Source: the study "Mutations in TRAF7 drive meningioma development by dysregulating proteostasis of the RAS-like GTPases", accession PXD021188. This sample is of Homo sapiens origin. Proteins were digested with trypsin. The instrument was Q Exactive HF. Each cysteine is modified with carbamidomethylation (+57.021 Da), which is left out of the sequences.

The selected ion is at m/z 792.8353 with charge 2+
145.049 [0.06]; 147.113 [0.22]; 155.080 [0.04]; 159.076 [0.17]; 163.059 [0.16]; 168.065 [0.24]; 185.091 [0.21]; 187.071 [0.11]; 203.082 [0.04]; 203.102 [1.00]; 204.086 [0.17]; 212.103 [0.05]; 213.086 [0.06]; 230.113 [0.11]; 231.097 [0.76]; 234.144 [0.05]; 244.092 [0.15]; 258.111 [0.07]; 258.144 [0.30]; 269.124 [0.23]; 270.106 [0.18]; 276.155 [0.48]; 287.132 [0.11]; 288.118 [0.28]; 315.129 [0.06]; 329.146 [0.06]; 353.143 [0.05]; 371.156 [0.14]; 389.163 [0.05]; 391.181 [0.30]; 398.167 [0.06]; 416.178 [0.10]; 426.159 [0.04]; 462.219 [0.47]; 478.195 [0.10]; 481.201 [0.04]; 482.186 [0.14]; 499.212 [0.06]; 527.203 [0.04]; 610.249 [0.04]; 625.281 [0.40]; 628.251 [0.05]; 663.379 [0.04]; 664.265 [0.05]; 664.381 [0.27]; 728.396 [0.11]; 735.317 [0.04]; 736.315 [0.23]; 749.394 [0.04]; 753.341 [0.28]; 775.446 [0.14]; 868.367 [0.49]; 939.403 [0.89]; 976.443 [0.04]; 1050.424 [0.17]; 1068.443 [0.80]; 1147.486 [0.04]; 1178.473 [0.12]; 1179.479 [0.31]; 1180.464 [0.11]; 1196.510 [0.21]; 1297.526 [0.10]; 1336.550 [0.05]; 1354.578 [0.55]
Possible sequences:
- TEGTQEADQYADEK 99%
Elemental formula: C64H97N17O30
Theoretical neutral mass: 1583.6587 Da
Precursor mass error: -1.7 ppm
Cleavages seen: 12 of 13
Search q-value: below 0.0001
Organism: Homo sapiens
Precursor neutral mass: 1583.656 Da
Fragment ions: a2 (203.102), y8 (939.403), y9 (1068.443), b2 (231.097), y12 (1354.578), y7 (868.367), y2 (276.155), y4 (462.219), y5 (625.281), y10-NH3 (1179.479), y3 (391.181), y2-H2O (258.144), b3 (288.118), y6 (753.341), y6-NH3 (736.315), int(GTQ-H2O) (269.124), y1 (147.113), y10 (1196.510), b3-H2O (270.106), int(GT) (159.076), int(DQ) (244.092), b4-H2O (371.156), int(EG) (187.071), int(GTQ) (287.132), int(TQ) (230.113), int(ADQY) (478.195), int(EGTQ) (416.178), b2-H2O (213.086), b5-H2O (499.212), int(ADQ) (315.129), int(QEA) (329.146), int(TQ-H2O) (212.103), y12-H2O (1336.550), b6-H2O (628.251), b4 (389.163)